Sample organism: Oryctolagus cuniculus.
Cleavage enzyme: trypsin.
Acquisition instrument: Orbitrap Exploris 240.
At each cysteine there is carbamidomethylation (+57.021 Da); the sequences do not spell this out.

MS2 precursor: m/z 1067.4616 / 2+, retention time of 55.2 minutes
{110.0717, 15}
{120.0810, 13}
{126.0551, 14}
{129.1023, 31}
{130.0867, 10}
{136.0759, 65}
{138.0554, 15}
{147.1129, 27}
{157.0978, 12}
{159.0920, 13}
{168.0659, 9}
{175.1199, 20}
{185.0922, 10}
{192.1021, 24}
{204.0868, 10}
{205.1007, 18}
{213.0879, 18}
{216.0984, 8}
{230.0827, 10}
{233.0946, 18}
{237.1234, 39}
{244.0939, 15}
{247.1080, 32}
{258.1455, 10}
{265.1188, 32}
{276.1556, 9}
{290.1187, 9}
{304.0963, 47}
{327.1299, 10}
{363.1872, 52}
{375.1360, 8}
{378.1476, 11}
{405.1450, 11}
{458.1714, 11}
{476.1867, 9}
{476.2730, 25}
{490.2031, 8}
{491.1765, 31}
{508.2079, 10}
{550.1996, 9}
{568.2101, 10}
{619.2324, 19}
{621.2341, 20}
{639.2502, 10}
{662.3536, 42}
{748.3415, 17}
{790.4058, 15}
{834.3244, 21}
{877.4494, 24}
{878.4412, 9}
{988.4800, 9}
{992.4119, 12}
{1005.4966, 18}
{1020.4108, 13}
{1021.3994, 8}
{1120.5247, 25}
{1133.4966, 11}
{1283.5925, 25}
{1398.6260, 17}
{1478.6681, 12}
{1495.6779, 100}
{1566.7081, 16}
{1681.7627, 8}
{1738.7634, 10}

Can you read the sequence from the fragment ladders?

The precursor is at m/z 1067.4616, its charge is 2+, and its neutral mass is 2132.909 Da.

From a start of water plus a proton (19.018), the y ions read from the C-terminal end:
y1 147.1129: +128.0951 = K
y2 276.1556: +129.0427 = E
y3 363.1872: +87.0316 = S
y4 476.2730: +113.0858 = L/I
y5 662.3536: +186.0806 = W
y6 790.4058: +128.0522 = Q
y7 877.4494: +87.0436 = S
y8 1005.4966: +128.0472 = Q
y9 1120.5247: +115.0281 = D
y10 1283.5925: +163.0678 = Y
y11 1398.6260: +115.0335 = D
y12 1495.6779: +97.0519 = P
y13 1566.7081: +71.0302 = A
y15 1738.7634: +172.0553 = possibly D + G
Going from the last y ion to the whole peptide (MH+): 395.15 = residues left unassigned

b series, N-terminal residue first, counted from a proton (1.007):
b2 265.1188: +264.1115 = possibly T + Y
b(n) 568.2101: +303.0913 = residues left unassigned
b(n) 639.2502: +71.0401 = A

From b 265.1188, y 1738.7634 and the neutral mass: 131.04 = M

Together the steps give (264.1115 Da)M(172.0553 Da)APDYDQSQWLSEK, with each open stretch written as its mass. Each L may be isoleucine.

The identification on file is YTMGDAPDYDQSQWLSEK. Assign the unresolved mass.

264.1115 = YT (calculated 264.111)
172.0553 = GD (calculated 172.048)
The peptide's calculated mass is 2132.900 Da.

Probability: 99%
Ions assigned: y1-H2O 129.10 | y1-NH3 130.09 | Imm-Y 136.08 | y1 147.11 | Imm-W 159.09 | int PD-CO 185.09 | int TM-CO 205.10 | int PD 213.09 | int QS 216.10 | int TM 233.09 | a2 237.12 | int DQ 244.09 | b2-H2O 247.11 | y2-H2O 258.15 | b2 265.12 | y2 276.16 | int TMG 290.12 | int MGD 304.10 | y3 363.19 | int MGDA 375.14 | b3-H2O 378.15 | int TMGD 405.15 | y4 476.27 | int PDYD 491.18 | b5-H2O 550.20 | b5 568.21 | b6-H2O 621.23 | b6 639.25 | y5 662.35 | y12²⁺ 748.34 | y6 790.41 | y7 877.45 | y8-NH3 988.48 | y8 1005.50 | y9 1120.52 | y10 1283.59 | y11 1398.63 | y12-NH3 1478.67 | y12 1495.68 | y13 1566.71 | y14 1681.76 | y15 1738.76